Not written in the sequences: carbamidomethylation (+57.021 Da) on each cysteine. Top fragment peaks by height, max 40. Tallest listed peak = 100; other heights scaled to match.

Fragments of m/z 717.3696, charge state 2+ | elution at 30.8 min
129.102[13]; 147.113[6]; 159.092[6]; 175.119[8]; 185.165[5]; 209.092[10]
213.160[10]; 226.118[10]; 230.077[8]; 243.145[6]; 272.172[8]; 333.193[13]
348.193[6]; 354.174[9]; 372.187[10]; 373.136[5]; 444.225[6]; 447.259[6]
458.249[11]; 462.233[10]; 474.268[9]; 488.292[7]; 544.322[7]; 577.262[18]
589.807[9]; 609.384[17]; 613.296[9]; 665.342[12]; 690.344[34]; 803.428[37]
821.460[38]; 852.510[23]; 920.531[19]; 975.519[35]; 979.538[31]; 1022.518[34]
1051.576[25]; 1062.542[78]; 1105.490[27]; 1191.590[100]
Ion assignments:
147.113	y1
333.193	y2
462.233	y3
577.262	y4
690.344	y5
803.428	y6
975.519	y8
1062.542	y9
1191.590	y10
243.145	b2
372.187	b3
129.102	y1-H2O
444.225	y3-H2O
226.118	b2-NH3
354.174	b3-H2O
613.296	b6-H2O
159.092	imm. W
Candidate: NKESTALLDEWK 99%
Modifications: none
Molecular formula: C63H100N16O22
Monoisotopic mass: 1432.7198 Da
Matched intensity: 54%
Bonds covered: 9 of 11

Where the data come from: Sample source (organism): Chlamydomonas reinhardtii. Recorded for this sample: material: cells, membrane-enriched pellet; treatment: control (UV-B blocked); time: 16 h; medium: High Salt Medium. The enzyme used for digestion was trypsin. The instrument was Q Exactive HF.